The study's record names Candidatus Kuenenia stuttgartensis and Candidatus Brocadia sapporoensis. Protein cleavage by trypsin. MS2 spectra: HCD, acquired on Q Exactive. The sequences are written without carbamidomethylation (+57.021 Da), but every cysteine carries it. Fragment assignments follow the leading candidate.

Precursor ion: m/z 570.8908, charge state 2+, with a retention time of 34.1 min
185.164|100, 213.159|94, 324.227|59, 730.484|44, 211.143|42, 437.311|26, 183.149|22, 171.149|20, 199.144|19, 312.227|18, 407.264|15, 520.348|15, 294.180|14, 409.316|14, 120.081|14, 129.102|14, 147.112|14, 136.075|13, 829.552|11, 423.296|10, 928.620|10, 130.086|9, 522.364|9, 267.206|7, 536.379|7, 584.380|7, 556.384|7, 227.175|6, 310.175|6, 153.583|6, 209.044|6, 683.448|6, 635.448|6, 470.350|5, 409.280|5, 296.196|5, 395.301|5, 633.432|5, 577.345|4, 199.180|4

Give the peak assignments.
147.112 [y1], 294.180 [y2], 407.264 [y3], 520.348 [y4], 633.432 [y5], 730.484 [y6], 829.552 [y7], 928.620 [y8], 213.159 [b2], 312.227 [b3], 129.102 [y1-H2O], 130.086 [y1-NH3], 185.164 [a2], 171.149 [internal VV-CO], 183.149 [internal PL-CO], 199.144 [internal VV], 199.180 [internal LL-CO], 211.143 [internal PL], 227.175 [internal LL], 296.196 [internal VVP], 324.227 [internal PLL], 409.280 [internal VVPL], 423.296 [internal VPLL], 437.311 [internal PLLL], 584.380 [internal PLLLF], 120.081 [imm(F)]

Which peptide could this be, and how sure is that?
1. IVVVPLLLFK 99%

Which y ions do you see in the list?
y1, y2, y3, y4, y5, y6, y7 and y8.

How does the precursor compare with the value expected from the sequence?
Calc. m/z 570.8914, error -1.0 ppm.